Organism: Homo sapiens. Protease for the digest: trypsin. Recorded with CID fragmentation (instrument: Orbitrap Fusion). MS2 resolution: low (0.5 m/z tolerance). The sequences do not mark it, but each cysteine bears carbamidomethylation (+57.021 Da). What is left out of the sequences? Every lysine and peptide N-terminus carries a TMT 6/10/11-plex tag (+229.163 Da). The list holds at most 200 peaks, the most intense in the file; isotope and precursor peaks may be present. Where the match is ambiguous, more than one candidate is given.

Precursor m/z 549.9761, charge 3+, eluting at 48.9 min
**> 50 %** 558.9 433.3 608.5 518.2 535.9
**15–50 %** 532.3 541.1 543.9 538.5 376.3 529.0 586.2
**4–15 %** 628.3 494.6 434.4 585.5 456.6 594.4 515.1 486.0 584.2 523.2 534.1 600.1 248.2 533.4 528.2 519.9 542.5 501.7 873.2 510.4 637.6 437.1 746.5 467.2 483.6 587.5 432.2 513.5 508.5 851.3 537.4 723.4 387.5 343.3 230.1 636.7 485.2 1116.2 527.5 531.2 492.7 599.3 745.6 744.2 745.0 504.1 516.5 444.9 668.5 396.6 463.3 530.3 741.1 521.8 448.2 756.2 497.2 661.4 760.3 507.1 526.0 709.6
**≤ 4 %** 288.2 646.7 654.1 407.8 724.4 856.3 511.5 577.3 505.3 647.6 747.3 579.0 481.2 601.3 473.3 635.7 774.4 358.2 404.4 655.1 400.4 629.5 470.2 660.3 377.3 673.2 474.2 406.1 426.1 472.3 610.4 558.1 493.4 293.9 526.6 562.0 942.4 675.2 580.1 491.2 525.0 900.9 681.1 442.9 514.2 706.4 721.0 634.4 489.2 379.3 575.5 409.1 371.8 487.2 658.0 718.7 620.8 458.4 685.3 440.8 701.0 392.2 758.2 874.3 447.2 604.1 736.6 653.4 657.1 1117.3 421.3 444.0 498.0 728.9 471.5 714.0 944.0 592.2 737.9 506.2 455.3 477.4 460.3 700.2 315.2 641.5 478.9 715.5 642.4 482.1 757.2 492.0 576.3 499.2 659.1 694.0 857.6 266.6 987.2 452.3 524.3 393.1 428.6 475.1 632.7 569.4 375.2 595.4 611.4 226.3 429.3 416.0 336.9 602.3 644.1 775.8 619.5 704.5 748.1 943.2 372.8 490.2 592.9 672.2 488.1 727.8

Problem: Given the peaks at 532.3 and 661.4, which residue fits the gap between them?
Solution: Here the gap is 129.1, a match for glutamate (E) with its residue mass of 129.0.

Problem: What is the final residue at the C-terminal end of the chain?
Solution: Lysine [K].

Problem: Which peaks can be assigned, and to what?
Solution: y1 = 376.3, y2 = 433.3, y3 = 532.3, y4 = 661.4, b1 = 343.3, b3 = 584.2, b6++ = 494.6, b7++ = 558.9, b8++ = 608.5, parent-H2O+++ = 543.9, y1 13C = 377.3, y2 13C = 434.4, y3 13C = 533.4

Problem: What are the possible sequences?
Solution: LIQCENEVGK
Confidence: near certain, 99%
Runners-up: none

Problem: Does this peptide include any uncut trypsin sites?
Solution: No missed cleavages.